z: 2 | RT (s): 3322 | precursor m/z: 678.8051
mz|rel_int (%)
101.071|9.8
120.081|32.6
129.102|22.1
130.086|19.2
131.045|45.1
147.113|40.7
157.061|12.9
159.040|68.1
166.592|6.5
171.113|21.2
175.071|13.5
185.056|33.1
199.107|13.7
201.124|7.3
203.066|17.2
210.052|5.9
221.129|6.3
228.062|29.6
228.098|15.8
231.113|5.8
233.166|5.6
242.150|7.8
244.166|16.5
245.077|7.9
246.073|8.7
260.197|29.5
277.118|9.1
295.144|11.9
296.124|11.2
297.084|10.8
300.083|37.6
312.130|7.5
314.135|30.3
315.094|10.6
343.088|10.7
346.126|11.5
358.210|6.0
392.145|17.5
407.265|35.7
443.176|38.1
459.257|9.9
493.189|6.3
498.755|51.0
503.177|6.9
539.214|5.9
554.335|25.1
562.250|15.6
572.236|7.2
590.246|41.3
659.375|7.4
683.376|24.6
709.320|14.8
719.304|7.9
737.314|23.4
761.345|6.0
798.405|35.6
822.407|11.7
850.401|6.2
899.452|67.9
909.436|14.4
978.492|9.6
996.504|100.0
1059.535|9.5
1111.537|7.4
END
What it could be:
- [Carbamyl]-N[Deamidated]SDPTDEFFLK [near certain, 99%]
Modifications: carbamylation on the N-terminus and deamidation on N1 | Formula: C60H85N13O23 | Calculated mass: 1355.5881 Da | Precursor mass error: +5.5 ppm | Share of listed intensity explained: 77% | Bond coverage: 10 of 10 | Taxon: Homo sapiens
Peak annotations:
| m/z | ion |
|---|---|
| 120.081 | F immonium |
| 129.102 | y1-H2O+ |
| 130.086 | y1-NH3+ |
| 131.045 | a1+ |
| 147.113 | y1+ |
| 159.040 | b1+ |
| 171.113 | internal-PT-CO |
| 175.071 | internal-SD-CO |
| 185.056 | internal-SD-H2O |
| 199.107 | internal-PT |
| 203.066 | internal-SD |
| 228.062 | b2-H2O+ |
| 245.077 | internal-DE |
| 246.073 | b2+ |
| 260.197 | y2+ |
| 277.118 | internal-EF |
| 295.144 | internal-FF |
| 296.124 | internal-DPT-H2O |
| 314.135 | internal-DPT |
| 343.088 | b3-H2O+ |
| 346.126 | internal-TDE |
| 392.145 | internal-DEF |
| 407.265 | y3+ |
| 443.176 | internal-PTDE |
| 493.189 | internal-TDEF |
| 498.755 | y8++ |
| 539.214 | internal-DEFF |
| 554.335 | y4+ |
| 590.246 | internal-PTDEF |
| 683.376 | y5+ |
| 737.314 | internal-PTDEFF |
| 798.405 | y6+ |
| 899.452 | y7+ |
| 978.492 | y8-H2O+ |
| 996.504 | y8+ |
| 1111.537 | y9+ |

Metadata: The material is from Homo sapiens. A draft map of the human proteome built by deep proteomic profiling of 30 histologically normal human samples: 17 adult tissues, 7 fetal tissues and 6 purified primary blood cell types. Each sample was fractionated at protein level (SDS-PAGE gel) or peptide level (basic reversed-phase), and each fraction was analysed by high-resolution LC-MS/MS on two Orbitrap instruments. Experimental condition: clinical group: histologically normal; time: adult; material: esophagus; extract: basic reversed-phase peptide fractionation; method: basic reversed-phase fractionation, LTQ Orbitrap Velos; fraction: 20. Fragmentation was done with HCD.